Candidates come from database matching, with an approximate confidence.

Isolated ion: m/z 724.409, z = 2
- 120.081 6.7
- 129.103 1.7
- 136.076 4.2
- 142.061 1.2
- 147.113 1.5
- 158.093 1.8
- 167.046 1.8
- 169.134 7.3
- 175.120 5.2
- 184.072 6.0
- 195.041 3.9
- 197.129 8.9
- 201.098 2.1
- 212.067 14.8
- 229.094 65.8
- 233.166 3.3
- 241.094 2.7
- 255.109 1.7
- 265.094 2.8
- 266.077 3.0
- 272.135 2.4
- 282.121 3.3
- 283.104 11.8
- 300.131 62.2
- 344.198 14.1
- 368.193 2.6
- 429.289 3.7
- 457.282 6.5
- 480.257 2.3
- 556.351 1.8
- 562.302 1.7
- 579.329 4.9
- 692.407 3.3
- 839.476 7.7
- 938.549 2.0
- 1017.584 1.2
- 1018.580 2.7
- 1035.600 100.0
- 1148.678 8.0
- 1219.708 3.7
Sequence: NNALPVFIVGTFR
Conf.: very high
Alternative assignments: none close
PTMs: none | Chemical formula: C68H106N18O17 | Intensity explained: 90% | Backbone bonds with an ion: 9 of 12 | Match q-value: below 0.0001 | Observed mass: 1446.803 Da | Residues whose order the peaks leave open: G10-F12
What each peak is: 1035.600 is y9, 229.094 is b2, 300.131 is b3, 212.067 is b2-NH3, 344.198 is internal-PVF, 283.104 is b3-NH3, 197.129 is internal-PV, 1148.678 is y10, 839.476 is y7, 169.134 is internal-PV-CO, 120.081 is immonium F, 457.282 is internal-LPVF, 175.120 is y1, 579.329 is y5, 1219.708 is y11, 692.407 is y6, 282.121 is b3-H2O, 1018.580 is y9-NH3, 272.135 is a3, 480.257 is y4, 201.098 is a2, 938.549 is y8, 158.093 is y1-NH3, 556.351 is internal-PVFIV, 562.302 is y5-NH3, 1017.584 is y9-H2O

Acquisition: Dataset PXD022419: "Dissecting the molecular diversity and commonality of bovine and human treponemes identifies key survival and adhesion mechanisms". Conditions of this sample: material: cell pellet. Proteins were proteolysed with trypsin. Acquired on Q Exactive.